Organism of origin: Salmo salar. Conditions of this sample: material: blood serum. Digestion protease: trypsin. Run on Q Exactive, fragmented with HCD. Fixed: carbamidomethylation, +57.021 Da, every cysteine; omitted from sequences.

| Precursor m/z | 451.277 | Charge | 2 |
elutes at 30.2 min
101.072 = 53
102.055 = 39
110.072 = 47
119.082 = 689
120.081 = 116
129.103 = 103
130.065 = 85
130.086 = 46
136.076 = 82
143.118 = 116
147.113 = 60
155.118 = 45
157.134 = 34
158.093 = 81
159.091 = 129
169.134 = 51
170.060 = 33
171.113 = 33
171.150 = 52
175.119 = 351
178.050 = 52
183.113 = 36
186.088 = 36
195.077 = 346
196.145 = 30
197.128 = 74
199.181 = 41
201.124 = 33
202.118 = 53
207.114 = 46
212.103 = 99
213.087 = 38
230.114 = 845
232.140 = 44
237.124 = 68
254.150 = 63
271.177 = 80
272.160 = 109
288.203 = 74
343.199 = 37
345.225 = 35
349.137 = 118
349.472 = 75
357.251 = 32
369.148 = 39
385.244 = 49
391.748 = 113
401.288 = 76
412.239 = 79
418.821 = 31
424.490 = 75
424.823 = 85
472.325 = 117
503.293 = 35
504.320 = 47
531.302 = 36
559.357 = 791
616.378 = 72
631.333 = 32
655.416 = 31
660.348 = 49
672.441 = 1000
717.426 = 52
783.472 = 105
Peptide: TQISALLR (prob. 99%)
Molecular formula: C39H72N12O12 | Backbone bonds with an ion: 6 of 7 | Precursor neutral mass: 900.539 Da | Residues the ladder does not order: T1-Q2
Matched peaks:
- y_6, 672.441
- b_2, 230.114
- y_5, 559.357
- y_1, 175.119
- y_4, 472.325
- y_7-18^2, 391.748
- int ISA, 272.160
- y_7-17, 783.472
- b_2-18, 212.103
- y_1-17, 158.093
- y_2-17, 271.177
- y_3, 401.288
- y_2, 288.203
- int ISA-18, 254.150
- immonium Q, 101.072
- a_2, 202.118
- int ISAL, 385.244
- b_2-17, 213.087
- b_3, 343.199
- int IS-18, 183.113
- int IS, 201.124
- y_6-17, 655.416